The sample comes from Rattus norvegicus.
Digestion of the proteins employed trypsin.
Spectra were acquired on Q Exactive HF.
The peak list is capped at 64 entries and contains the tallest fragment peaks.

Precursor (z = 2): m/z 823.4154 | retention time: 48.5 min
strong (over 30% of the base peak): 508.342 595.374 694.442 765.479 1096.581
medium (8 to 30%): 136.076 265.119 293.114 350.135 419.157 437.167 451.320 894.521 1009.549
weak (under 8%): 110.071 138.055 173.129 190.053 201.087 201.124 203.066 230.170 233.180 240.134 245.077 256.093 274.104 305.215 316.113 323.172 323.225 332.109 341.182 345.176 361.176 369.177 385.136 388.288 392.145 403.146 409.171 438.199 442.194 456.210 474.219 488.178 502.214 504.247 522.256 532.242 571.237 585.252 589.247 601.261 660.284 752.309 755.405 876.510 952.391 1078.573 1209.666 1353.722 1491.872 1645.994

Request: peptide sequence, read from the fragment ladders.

The precursor ion at m/z 823.4154 carries charge 2+, so its neutral mass is 1644.816 Da.

For the y series, read from the C-terminus and start from water plus a proton (19.018):
y1 451.320: +432.302 = K(+304.21)
y2 508.342: +57.022 = G
y3 595.374: +87.032 = S
y4 694.442: +99.068 = V
y5 765.479: +71.037 = A
y6 894.521: +129.042 = E
y7 1009.549: +115.028 = D
y8 1096.581: +87.032 = S
y9 1209.666: +113.085 = L/I
y11 1353.722: +144.056 = possibly G + S
From the last y ion to the whole peptide (MH+): 292.10 = possibly E + Y

b ladder, starting at 1.007 for a proton, read from the N-terminus:
b2 293.114: +292.107 = possibly E + Y
b3 350.135: +57.021 = G
b4 437.167: +87.032 = S
b? 752.309: +315.142 = a gap (residues unknown)
b? 952.391: +200.082 = possibly A + E

That gives [gap 292.107]GSLSDEAVSGK[+304.2071]; these steps do not settle the rest. Each L may be isoleucine.

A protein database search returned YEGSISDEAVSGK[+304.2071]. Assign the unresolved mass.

292.107: YE, 292.106 by calculation
Its calculated mass is 1644.817 Da, and the precursor gives 1644.816.

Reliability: 99%
Peak assignments:
y1+: 451.320
y2+: 508.342
y3+: 595.374
y4+: 694.442
y5+: 765.479
y6+: 894.521
y7+: 1009.549
y8+: 1096.581
y9+: 1209.666
y11+: 1353.722
b2+: 293.114
b3+: 350.135
b4+: 437.167
b7+: 752.309
b9+: 952.391
y6-H2O+: 876.510
y8-H2O+: 1078.573
b4-H2O+: 419.157
b5-H2O+: 532.242
a2+: 265.119
a4+: 409.171
internal SI-CO: 173.129
internal EA: 201.087
internal SI: 201.124
internal SD: 203.066
internal DE: 245.077
internal EGS-H2O: 256.093
internal EGS: 274.104
internal DEA: 316.113
internal SDE: 332.109
internal GSIS: 345.176
internal SDEA: 403.146
Y immonium: 136.076
intact tag: 305.215